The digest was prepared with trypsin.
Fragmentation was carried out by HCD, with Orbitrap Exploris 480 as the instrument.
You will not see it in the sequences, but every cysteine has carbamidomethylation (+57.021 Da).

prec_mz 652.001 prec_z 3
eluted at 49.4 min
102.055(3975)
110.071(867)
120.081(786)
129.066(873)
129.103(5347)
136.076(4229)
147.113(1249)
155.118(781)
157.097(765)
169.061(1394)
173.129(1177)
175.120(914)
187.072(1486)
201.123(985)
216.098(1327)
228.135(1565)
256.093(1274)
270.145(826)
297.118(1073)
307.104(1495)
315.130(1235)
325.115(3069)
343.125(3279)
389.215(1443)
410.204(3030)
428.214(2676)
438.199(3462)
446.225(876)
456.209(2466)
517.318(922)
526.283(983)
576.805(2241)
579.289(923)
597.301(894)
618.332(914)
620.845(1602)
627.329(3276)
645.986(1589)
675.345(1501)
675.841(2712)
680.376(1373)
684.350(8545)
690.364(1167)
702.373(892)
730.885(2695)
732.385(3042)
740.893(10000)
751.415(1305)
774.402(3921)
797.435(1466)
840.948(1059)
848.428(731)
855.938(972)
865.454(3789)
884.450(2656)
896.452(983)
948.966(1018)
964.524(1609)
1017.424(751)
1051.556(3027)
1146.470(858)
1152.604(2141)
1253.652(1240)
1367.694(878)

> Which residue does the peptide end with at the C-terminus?
K, that is, lysine.

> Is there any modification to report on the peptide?
No.

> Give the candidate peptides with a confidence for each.
EGSSIINTTSVNAYKGNAK
How sure: 99%
Other contenders: none in contention

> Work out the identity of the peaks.
102.055 (a1); 129.103 (y1-H2O); 136.076 (imm(Y)); 147.113 (y1); 169.061 (b2-H2O); 187.072 (b2); 201.123 (y2-NH3); 216.098 (internal-NT); 228.135 (internal-IN); 256.093 (b3-H2O); 343.125 (b4-H2O); 389.215 (y4); 456.209 (b5-H2O); 526.283 (y10^2); 576.805 (y11^2); 627.329 (y12^2); 675.345 (y13-H2O^2); 675.841 (y13-NH3^2); 680.376 (y6); 684.350 (y13^2); 732.385 (y14-NH3^2); 740.893 (y14^2); 751.415 (y7); 797.435 (y15^2); 840.948 (y16^2); 848.428 (y8-NH3); 865.454 (y8); 964.524 (y9); 1051.556 (y10); 1152.604 (y11); 1253.652 (y12); 1367.694 (y13)

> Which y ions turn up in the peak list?
y1, y4, y6, y7, y8, y9, y10, y11, y12, y13, y14, y15 and y16.

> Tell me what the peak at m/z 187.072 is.
Ion b2 is the peak at m/z 187.072: the first 2 residues (EG), charge 1+.